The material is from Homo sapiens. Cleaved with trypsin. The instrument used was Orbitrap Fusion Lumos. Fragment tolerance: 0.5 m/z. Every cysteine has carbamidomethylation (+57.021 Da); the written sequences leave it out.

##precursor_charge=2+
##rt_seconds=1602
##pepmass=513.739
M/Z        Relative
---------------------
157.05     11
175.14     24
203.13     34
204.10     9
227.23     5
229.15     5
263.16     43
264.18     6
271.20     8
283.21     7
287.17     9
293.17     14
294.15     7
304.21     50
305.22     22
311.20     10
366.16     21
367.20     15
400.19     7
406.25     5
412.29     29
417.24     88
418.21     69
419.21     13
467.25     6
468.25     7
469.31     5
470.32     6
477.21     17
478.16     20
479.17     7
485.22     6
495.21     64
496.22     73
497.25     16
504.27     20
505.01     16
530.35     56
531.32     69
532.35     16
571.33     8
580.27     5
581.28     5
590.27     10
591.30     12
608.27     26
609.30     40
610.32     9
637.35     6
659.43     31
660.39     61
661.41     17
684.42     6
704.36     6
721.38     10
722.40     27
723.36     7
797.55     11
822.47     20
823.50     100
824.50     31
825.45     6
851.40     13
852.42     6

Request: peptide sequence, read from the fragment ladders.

The uncharged mass of the precursor at m/z 513.739 (2+) is 1025.463 Da.

The y series is read from the C-terminus and starts from water plus a proton (19.018):
y1 175.14: +156.12 = R
y2 304.21: +129.07 = E
y? 660.39: +356.18 = a gap, left open
y? 797.55: +137.16 = H
MH+ exceeds the last y ion by 228.92, corresponding to a gap consistent with D + N, or K/Q + T

b series, read from the N-terminus, beginning at a proton (1.007):
b? 367.20: +366.19 = a gap, left open
b? 495.21: +128.01 = K/Q
b? 609.30: +114.09 = N
b? 723.36: +114.06 = N
b? 852.42: +129.06 = E
Spacing between the final b ion and MH+ minus water: 156.04 = R

The steps fix [228.92 Da]H(K/Q)NNER, where a mass stands for residues that they leave open.

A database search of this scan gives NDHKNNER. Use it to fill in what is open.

228.92 = ND (calculated 229.070)
Whole peptide: calculated 1025.464 Da, measured 1025.463.

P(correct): 0.99
Annotated peaks: {"b4": 495.21, "y5": 660.39, "y2": 304.21, "b5": 609.30, "y1": 175.14, "b4-NH3": 478.16, "y5 iso1": 661.41, "b4-H2O": 477.21, "precursor-H2O^2+": 505.01, "b3": 367.20, "b5-H2O": 591.30, "y1-H2O": 157.05, "y6": 797.55, "y2-NH3": 287.17, "b5 iso1": 610.32, "y3-H2O": 400.19, "b6": 723.36, "b4-NH3 iso1": 479.17, "a4": 467.25, "b7": 852.42}